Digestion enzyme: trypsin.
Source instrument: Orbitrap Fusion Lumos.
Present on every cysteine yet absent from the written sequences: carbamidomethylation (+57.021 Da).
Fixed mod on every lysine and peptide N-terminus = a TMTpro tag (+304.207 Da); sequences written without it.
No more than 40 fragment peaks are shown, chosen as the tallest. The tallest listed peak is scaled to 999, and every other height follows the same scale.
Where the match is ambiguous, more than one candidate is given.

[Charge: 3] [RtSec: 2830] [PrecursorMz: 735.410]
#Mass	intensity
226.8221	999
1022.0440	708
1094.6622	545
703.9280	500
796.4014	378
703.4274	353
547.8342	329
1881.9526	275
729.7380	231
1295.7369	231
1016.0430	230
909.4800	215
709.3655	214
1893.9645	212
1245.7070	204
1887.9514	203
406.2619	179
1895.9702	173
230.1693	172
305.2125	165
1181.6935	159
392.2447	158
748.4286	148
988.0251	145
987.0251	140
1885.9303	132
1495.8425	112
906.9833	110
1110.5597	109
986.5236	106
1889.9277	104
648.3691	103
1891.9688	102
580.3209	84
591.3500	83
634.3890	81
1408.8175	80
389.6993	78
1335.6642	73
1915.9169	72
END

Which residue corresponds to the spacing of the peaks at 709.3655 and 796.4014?
The step is 87.0359; serine (S) has residue mass 87.0320 and matches it.

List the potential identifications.
1) SSTESLNSPGAVYKR (0.99)

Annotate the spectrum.
305.2125 tag ion
392.2447 b1
547.8342 y7^2
580.3209 b3
591.3500 y8^2
648.3691 y9^2
709.3655 b4
729.7380 precursor-NH3^3
748.4286 y11^2
796.4014 b5
906.9833 y14^2
909.4800 b6
1094.6622 y7
1110.5597 b8
1181.6935 y8
1295.7369 y9
1335.6642 b11
1408.8175 y10
1495.8425 y11

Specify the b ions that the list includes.
b1, b3, b4, b5, b6, b8 and b11.

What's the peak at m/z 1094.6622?
m/z 1094.6622 is assigned as y7, that is, the last 7 residues (PGAVYKR), charge 1+.

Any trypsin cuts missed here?
1; cleavage was missed after K14.

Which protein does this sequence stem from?
Putative glutamate--cysteine ligase (gshA, Q6MH05), residues 352 to 366.